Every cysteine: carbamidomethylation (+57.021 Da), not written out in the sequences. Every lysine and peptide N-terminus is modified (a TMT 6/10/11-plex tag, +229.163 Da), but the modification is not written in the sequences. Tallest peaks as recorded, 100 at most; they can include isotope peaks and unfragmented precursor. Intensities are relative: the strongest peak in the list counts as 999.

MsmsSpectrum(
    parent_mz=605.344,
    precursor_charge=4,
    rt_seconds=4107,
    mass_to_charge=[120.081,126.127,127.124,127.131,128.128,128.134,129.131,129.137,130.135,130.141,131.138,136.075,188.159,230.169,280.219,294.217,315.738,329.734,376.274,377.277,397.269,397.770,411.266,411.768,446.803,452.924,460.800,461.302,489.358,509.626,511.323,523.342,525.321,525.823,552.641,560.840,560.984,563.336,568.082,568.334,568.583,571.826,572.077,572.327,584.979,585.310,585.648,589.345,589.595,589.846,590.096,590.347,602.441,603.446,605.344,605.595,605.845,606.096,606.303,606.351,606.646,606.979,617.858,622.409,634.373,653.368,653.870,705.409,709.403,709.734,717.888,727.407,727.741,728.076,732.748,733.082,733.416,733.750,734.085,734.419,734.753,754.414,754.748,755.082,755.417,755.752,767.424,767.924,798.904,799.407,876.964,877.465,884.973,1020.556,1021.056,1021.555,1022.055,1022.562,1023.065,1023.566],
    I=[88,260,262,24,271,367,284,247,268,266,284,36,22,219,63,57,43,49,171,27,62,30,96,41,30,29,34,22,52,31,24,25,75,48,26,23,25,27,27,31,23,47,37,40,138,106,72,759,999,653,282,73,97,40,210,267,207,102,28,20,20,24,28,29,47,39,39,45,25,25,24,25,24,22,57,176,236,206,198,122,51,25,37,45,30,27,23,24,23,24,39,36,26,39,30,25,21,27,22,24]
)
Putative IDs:
- KAYVEANQM(ox)LGDLIK with a sodium ion in place of a proton (+21.982 Da) (unlocalised)	fairly high, 90%
Measured neutral mass: 2417.347 Da
What each peak is:
126.13 reporter ion
127.12 reporter ion
127.13 reporter ion
128.13 reporter ion
128.13 reporter ion
129.13 reporter ion
129.14 reporter ion
130.14 reporter ion
130.14 reporter ion
131.14 reporter ion
136.08 Imm-Y
230.17 intact tag
294.22 b1(2+)
329.73 b2(2+)
376.27 y1
377.28 y1 13C
411.27 b3(2+)
411.77 b3(2+) 13C
460.80 b4(2+)
461.30 b4(2+) 13C
489.36 y2
525.32 b5(2+)
525.82 b5(2+) 13C
560.84 b6(2+)
589.35 parent-64(4+)
589.60 parent-64(4+) 13C
589.85 parent-64(4+) 13C2
590.10 parent-64(4+) 13C3
602.44 y3
603.45 y3 13C
605.34 parent(4+)
605.60 parent(4+) 13C
605.85 parent(4+) 13C2
606.10 parent(4+) 13C3
617.86 b7(2+)

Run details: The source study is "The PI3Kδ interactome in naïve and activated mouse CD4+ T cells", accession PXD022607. Sampled organism(s): Mus musculus. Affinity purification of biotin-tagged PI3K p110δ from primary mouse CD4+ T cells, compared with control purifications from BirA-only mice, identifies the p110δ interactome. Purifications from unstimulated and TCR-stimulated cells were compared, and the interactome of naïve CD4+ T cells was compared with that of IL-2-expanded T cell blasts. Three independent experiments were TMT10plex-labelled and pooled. Digestion was done with trypsin. Spectra were recorded on Q Exactive Plus using HCD fragmentation.